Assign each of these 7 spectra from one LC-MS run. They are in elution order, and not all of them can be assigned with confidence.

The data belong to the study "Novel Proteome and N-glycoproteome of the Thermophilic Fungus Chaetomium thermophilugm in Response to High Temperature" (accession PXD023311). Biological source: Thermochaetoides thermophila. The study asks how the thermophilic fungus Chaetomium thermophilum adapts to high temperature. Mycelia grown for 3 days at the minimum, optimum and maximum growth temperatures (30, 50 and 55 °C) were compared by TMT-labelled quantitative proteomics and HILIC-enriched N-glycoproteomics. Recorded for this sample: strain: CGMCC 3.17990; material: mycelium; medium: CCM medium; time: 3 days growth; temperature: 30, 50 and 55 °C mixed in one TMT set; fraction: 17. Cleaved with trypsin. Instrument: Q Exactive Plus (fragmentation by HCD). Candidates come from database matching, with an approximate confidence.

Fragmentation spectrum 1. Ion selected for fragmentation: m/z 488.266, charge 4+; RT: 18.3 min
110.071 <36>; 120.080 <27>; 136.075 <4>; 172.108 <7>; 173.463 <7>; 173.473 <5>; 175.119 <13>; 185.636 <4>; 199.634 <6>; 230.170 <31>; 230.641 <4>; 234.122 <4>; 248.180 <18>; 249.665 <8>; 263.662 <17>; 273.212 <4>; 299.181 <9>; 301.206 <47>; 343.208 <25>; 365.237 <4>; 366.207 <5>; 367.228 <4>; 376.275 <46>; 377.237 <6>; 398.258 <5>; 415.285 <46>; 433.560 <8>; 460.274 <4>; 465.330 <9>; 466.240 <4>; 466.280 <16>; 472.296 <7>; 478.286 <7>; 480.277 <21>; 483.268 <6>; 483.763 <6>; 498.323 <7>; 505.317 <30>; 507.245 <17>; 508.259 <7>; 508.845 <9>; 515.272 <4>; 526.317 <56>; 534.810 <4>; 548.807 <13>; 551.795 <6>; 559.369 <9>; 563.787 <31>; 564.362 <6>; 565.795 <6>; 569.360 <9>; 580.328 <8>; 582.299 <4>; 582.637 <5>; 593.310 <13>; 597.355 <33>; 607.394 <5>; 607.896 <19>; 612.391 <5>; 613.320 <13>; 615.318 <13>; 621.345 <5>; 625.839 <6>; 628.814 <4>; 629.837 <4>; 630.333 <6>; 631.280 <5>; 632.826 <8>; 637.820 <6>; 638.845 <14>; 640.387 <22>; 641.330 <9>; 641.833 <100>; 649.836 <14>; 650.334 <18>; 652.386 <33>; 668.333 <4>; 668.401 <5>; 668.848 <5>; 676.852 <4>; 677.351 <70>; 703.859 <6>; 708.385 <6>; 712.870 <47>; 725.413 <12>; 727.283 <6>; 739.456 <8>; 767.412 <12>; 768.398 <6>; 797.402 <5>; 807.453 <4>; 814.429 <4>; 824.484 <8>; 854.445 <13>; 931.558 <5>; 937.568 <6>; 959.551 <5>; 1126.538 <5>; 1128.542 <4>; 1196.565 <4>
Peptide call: no confident match

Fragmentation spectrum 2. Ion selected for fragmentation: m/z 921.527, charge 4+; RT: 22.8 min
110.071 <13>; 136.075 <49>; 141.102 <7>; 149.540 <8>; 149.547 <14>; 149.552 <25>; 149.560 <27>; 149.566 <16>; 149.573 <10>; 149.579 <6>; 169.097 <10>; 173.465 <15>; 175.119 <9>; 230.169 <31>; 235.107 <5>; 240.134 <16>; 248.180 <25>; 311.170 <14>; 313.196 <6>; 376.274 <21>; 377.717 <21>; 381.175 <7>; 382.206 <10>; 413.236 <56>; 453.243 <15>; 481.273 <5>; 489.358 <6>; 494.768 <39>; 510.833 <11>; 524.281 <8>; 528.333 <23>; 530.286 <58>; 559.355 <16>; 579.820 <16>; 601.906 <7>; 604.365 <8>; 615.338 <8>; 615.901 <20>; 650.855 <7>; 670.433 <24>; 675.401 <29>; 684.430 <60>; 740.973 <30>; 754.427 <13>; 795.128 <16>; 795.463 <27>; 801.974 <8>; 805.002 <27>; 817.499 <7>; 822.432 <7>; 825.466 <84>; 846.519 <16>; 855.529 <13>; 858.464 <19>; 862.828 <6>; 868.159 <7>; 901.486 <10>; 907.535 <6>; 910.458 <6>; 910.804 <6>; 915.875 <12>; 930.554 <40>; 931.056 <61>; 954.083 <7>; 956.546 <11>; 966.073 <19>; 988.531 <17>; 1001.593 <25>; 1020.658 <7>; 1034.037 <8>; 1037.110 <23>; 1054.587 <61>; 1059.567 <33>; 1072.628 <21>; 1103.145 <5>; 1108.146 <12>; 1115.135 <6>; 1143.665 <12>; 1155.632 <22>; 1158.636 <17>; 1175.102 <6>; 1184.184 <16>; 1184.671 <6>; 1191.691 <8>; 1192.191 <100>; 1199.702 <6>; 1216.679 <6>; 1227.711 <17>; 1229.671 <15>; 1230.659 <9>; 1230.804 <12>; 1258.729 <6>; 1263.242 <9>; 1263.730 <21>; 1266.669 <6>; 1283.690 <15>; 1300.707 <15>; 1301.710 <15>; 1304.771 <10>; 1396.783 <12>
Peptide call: (+229.16)-IANPEAYAVAAPAAAAAAPVEEK(+229.16)K(+229.16)E(+57.02)EK(+229.16)
Probability correct: 20%
Runners-up: (+229.16)-IANPEAYAVAAPAAAAAAPVEEK(+229.16)K(+229.16)EE(+57.02)K(+229.16) (20%); (+229.16)-IANPEAYAVAAPAAAAAAPVEE(+57.02)K(+229.16)K(+229.16)EEK(+229.16) (20%); (+229.16)-IANPEAYAVAAPAAAAAAPVE(+57.02)EK(+229.16)K(+229.16)EEK(+229.16) (15%)
Localization is not certain.
Peak identities for the first candidate:
136.075 → immonium Y
230.169 → cleaved tag
240.134 → AAP internal
311.170 → AAPA internal
376.274 → y_1
382.206 → PAAAA internal
453.243 → PAAAAA internal
528.333 → b_3
754.427 → b_5
795.128 → y_16 3+
795.463 → y_16 3+ iso1
825.466 → b_6
930.554 → y_9 2+
931.056 → y_9 2+ iso1
966.073 → y_10 2+
988.531 → b_7
1001.593 → y_11 2+
1037.110 → y_12 2+
1059.567 → b_8
1072.628 → y_13 2+
1108.146 → y_14 2+
1143.665 → y_15 2+
1158.636 → b_9
1192.191 → y_16 2+
1227.711 → y_17 2+
1229.671 → b_10
1283.690 → b_11-NH3
1300.707 → b_11
1301.710 → b_11 iso1

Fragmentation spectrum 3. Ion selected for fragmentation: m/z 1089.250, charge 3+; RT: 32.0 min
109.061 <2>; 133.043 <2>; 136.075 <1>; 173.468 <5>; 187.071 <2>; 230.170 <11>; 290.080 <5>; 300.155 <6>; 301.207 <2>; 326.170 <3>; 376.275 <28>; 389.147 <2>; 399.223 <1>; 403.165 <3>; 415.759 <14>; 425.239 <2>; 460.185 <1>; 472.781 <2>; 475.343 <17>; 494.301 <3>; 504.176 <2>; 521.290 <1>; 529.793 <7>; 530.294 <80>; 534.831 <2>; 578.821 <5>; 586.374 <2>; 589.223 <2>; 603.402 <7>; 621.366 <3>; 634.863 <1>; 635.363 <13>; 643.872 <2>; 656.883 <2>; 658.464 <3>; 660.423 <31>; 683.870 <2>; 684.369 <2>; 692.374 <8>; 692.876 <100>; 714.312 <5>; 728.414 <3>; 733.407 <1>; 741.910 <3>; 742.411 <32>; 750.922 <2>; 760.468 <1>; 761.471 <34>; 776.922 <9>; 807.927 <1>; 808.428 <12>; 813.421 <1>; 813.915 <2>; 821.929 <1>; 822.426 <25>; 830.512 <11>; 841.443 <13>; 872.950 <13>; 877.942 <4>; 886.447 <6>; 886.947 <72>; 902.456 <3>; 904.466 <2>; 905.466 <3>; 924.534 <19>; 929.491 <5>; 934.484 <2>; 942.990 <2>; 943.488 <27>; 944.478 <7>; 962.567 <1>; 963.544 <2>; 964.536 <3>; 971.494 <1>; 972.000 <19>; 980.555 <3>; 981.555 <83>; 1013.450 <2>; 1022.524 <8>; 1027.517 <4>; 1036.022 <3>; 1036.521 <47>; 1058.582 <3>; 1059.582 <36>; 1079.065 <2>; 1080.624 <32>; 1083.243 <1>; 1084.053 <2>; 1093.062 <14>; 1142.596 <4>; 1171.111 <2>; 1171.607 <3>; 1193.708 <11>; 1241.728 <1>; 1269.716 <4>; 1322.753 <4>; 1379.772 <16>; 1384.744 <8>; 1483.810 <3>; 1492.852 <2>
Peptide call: (+229.16)-AK(+229.16)GDNDPLDVC(+57.02)EIGELVGYTGQVK(+229.16) via the M+1 peak
Probability correct: 99%
Runners-up: nothing close
Peak identities:
133.043 → immonium C(cam)
136.075 → immonium Y
187.071 → GE internal
230.170 → cleaved tag
290.080 → C(+57.02)E internal
300.155 → EIG internal
301.207 → b_1
326.170 → DPL internal
376.275 → y_1
389.147 → VC(+57.02)E internal
399.223 → GELV internal
403.165 → C(+57.02)EI internal
415.759 → b_4 2+
425.239 → PLDV internal
460.185 → C(+57.02)EIG internal
472.781 → b_5 2+
475.343 → y_2
504.176 → DVC(+57.02)E internal
521.290 → b_6-H2O 2+
530.294 → b_6 2+
578.821 → b_7 2+
586.374 → y_3-NH3
603.402 → y_3
635.363 → b_8 2+
658.464 → b_2
660.423 → y_4
683.870 → b_9-H2O 2+
684.369 → b_9-NH3 2+
692.876 → b_9 2+
714.312 → PLDVC(+57.02)E internal
733.407 → b_10-H2O 2+
742.411 → b_10 2+
761.471 → y_5
813.421 → b_11-H2O 2+
813.915 → b_11-NH3 2+
822.426 → b_11 2+
830.512 → b_4
877.942 → b_12-H2O 2+
886.947 → b_12 2+
924.534 → y_6
934.484 → b_13-H2O 2+
943.488 → b_13 2+
963.544 → y_7-H2O
964.536 → y_7-NH3
972.000 → b_14 2+
981.555 → y_7
1027.517 → b_15-H2O 2+
1036.521 → b_15 2+
1059.582 → b_6
1080.624 → y_8
1083.243 → p-NH3 3+
1084.053 → b_16-H2O 2+
1093.062 → b_16 2+
1142.596 → b_17 2+
1171.111 → b_18 2+
1171.607 → b_18 2+ iso1
1193.708 → y_9
1241.728 → a_8
1269.716 → b_8
1322.753 → y_10
1379.772 → y_11
1384.744 → b_9
1483.810 → b_10
1492.852 → y_12

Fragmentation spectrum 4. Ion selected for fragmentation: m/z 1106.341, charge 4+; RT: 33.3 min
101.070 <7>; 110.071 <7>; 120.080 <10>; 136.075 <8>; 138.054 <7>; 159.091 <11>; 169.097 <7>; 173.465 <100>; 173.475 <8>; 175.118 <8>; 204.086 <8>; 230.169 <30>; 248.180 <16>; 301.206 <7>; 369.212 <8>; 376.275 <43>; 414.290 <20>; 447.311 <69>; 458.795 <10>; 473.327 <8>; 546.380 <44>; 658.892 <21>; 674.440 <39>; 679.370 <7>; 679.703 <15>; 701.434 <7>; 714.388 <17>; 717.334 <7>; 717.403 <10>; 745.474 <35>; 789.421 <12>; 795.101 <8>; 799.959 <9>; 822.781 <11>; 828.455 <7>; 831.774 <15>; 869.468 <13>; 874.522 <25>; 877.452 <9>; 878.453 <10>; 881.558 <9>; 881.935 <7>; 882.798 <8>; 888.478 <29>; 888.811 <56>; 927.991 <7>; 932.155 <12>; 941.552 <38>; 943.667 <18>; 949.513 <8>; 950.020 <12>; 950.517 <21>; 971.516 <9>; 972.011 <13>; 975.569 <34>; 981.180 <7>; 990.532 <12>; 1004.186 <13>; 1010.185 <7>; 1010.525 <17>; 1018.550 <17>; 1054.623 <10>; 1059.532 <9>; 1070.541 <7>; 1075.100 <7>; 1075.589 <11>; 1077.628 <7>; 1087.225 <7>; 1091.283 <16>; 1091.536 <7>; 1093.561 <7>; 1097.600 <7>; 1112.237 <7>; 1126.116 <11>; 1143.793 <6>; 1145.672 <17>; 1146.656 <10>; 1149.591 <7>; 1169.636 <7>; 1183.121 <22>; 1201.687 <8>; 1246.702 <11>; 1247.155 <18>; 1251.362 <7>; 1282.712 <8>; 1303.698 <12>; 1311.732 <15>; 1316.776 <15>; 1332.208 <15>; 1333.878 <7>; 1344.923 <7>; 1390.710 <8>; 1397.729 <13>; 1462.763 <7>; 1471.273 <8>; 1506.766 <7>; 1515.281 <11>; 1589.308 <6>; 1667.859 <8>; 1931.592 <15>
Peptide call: (+229.16)-SK(+229.16)LEELGTPGQWNHITDQIGMFSFTGLTEAQVAK(+229.16) via the M+1 peak
Probability correct: 99%
Runners-up: nothing close
Peak identities:
101.070 → immonium Q
110.071 → immonium H
120.080 → immonium F
159.091 → immonium W
230.169 → cleaved tag
369.212 → LGTP internal
376.275 → y_1
447.311 → y_2
458.795 → b_4 2+
546.380 → y_3
658.892 → b_8 2+
674.440 → y_4
679.370 → b_14 3+
679.703 → b_14 3+ iso1
745.474 → y_5
799.959 → b_11 2+
831.774 → b_18 3+
869.468 → b_19 3+
874.522 → y_6
888.478 → b_20 3+
888.811 → b_20 3+ iso1
932.155 → b_21 3+
950.020 → b_13 2+
950.517 → b_13 2+ iso1
975.569 → y_7
981.180 → b_22 3+
1010.185 → b_23 3+
1010.525 → b_23 3+ iso1
1018.550 → b_14 2+
1075.100 → b_15 2+
1145.672 → y_9
1149.591 → b_27 3+
1183.121 → b_17 2+
1247.155 → b_18 2+
1303.698 → b_19 2+
1316.776 → b_8
1332.208 → b_20 2+
1397.729 → b_21 2+
1462.763 → b_22-NH3 2+
1471.273 → b_22 2+

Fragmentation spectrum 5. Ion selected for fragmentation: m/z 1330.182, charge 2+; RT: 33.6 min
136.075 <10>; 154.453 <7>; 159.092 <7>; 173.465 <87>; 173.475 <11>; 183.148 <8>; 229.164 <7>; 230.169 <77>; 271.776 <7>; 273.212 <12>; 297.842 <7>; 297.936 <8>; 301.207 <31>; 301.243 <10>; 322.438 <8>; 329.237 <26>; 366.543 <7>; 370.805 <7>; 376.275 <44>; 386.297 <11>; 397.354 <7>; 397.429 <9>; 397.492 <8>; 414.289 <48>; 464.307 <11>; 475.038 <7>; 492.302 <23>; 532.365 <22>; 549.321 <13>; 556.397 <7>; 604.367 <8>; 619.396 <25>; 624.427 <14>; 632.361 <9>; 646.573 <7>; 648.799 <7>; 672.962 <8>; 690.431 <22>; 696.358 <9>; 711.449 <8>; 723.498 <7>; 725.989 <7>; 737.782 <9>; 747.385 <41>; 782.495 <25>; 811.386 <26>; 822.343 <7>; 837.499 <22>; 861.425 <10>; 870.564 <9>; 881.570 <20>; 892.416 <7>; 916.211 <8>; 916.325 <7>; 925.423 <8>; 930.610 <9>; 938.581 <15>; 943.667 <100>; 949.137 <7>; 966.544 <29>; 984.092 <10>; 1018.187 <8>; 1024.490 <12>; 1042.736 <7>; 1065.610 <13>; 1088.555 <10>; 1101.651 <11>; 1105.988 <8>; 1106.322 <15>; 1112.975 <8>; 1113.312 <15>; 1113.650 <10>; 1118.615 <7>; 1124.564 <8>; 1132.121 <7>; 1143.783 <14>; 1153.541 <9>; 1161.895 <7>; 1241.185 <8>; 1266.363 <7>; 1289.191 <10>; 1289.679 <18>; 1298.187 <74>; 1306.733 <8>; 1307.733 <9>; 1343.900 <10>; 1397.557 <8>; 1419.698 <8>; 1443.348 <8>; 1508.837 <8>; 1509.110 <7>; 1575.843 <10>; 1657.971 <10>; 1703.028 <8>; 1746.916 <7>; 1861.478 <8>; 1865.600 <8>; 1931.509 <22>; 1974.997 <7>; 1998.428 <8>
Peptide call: (+229.16)-VYGM(+15.99)N(+0.98)NVQAEELVEFASGVK(+229.16)
Probability correct: 95%
Runners-up: nothing close
Peak identities:
136.075 → immonium Y
230.169 → cleaved tag
301.243 → a_1
329.237 → b_1
376.275 → y_1
464.307 → a_2
492.302 → b_2
532.365 → y_3
549.321 → b_3
619.396 → y_4
632.361 → b_4-CH4SO
690.431 → y_5
696.358 → b_4
747.385 → b_5-CH4SO
811.386 → b_5
837.499 → y_6
861.425 → b_6-CH4SO
925.423 → b_6
966.544 → y_7
1024.490 → b_7
1065.610 → y_8
1088.555 → b_8-CH4SO
1298.187 → p-CH4SO 2+
1307.733 → y_10

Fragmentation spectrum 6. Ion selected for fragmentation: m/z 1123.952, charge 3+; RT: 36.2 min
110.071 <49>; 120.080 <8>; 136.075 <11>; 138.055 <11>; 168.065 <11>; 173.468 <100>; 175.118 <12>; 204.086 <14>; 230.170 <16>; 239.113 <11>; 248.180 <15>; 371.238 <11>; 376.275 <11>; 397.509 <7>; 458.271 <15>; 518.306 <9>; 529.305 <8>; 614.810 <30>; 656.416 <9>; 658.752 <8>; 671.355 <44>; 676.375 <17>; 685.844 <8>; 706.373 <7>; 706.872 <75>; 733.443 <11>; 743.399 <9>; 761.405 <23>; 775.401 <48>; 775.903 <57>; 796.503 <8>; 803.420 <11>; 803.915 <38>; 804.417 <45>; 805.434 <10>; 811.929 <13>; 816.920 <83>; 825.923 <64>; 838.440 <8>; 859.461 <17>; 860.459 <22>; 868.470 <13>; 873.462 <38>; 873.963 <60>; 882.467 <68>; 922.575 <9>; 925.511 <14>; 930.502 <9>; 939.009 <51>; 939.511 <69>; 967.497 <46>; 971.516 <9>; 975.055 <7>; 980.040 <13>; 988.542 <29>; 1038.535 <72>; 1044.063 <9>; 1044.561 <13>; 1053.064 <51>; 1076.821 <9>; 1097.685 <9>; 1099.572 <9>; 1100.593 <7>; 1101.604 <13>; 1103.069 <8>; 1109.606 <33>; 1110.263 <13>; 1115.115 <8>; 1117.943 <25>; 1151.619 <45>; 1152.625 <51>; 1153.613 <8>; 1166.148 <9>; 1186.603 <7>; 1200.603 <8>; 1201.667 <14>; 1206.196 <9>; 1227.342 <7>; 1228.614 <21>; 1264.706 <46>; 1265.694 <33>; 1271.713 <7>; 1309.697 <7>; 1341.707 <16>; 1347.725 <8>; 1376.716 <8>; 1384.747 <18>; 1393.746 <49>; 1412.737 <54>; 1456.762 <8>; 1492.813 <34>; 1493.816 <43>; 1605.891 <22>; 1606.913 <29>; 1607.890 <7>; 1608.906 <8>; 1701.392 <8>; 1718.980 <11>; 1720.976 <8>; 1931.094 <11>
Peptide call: (+229.16)-MRPEVEQELAHTLLVELLAYQFASPVR via the M+1 peak
Probability correct: 90%
Runners-up: nothing close
Peak identities:
110.071 → immonium H
120.080 → immonium F
136.075 → immonium Y
175.118 → y_1
230.170 → cleaved tag
239.113 → HT internal
371.238 → y_3
458.271 → y_4
529.305 → y_5
614.810 → b_8 2+
671.355 → b_9 2+
676.375 → y_6
706.872 → b_10 2+
743.399 → b_4
775.401 → b_11 2+
775.903 → b_11 2+ iso1
816.920 → b_12-H2O 2+
825.923 → b_12 2+
873.462 → b_13-H2O 2+
873.963 → b_13-H2O 2+ iso1
882.467 → b_13 2+
930.502 → b_14-NH3 2+
939.009 → b_14 2+
939.511 → b_14 2+ iso1
967.497 → y_8
971.516 → b_6
988.542 → b_15 2+
1038.535 → y_9
1044.063 → b_16-H2O 2+
1044.561 → b_16-H2O 2+ iso1
1053.064 → b_16 2+
1099.572 → b_7
1100.593 → b_17-H2O 2+
1109.606 → b_17 2+
1117.943 → p-NH3 3+
1151.619 → y_10
1152.625 → y_10 iso1
1166.148 → b_18 2+
1201.667 → b_19 2+
1228.614 → b_8
1264.706 → y_11
1341.707 → b_9
1376.716 → y_12-NH3
1384.747 → a_10
1393.746 → y_12
1412.737 → b_10
1492.813 → y_13
1493.816 → y_13 iso1
1605.891 → y_14
1718.980 → y_15

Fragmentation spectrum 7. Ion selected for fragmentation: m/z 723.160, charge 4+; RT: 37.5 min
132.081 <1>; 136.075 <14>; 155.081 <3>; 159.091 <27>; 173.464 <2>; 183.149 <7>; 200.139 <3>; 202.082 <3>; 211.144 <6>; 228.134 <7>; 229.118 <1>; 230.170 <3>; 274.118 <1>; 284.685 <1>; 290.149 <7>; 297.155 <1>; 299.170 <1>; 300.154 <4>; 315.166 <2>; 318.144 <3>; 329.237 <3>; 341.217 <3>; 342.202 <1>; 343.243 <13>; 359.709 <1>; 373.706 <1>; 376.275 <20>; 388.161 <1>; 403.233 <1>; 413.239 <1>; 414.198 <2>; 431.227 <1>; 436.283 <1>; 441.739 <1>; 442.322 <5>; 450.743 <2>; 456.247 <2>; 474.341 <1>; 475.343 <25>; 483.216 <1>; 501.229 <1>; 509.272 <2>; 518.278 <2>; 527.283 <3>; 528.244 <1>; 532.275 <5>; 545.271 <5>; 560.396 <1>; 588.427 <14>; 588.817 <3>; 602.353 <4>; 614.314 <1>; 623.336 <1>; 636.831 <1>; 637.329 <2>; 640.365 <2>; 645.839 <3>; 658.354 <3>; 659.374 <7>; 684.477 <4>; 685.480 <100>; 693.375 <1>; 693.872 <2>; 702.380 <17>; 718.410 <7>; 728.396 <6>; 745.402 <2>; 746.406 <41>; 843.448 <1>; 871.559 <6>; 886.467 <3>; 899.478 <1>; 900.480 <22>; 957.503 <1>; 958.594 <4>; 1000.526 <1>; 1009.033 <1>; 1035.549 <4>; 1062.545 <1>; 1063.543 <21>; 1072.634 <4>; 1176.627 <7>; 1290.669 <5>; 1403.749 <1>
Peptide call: (+229.16)-VLC(+57.02)GSPGYINLLDALNSWPLVK(+229.16) via the M+2 peak
Probability correct: 99%
Runners-up: nothing close
Peak identities:
136.075 → immonium Y
155.081 → PG internal
159.091 → immonium W
183.149 → PL-CO internal
200.139 → IN-CO internal
202.082 → NS internal
211.144 → PL internal
228.134 → IN internal
229.118 → LD internal
230.170 → cleaved tag
274.118 → SW internal
297.155 → LNS-H2O internal
299.170 → ALN internal
300.154 → LDA internal
315.166 → LNS internal
318.144 → PGY internal
329.237 → b_1
341.217 → INL internal
342.202 → LLD internal
343.243 → y_4 2+
376.275 → y_1
388.161 → NSW internal
413.239 → LLDA internal
414.198 → DALN internal
431.227 → PGYI internal
436.283 → y_5 2+
442.322 → b_2
456.247 → NLLD internal
475.343 → y_2
545.271 → PGYIN internal
588.427 → y_3
602.353 → b_3
658.354 → PGYINL internal
659.374 → b_4
685.480 → y_4
718.410 → a_5
728.396 → b_5-H2O
746.406 → b_5
871.559 → y_5
900.480 → b_7
958.594 → y_6
1035.549 → a_8
1063.543 → b_8
1072.634 → y_7
1176.627 → b_9
1290.669 → b_10
1403.749 → b_11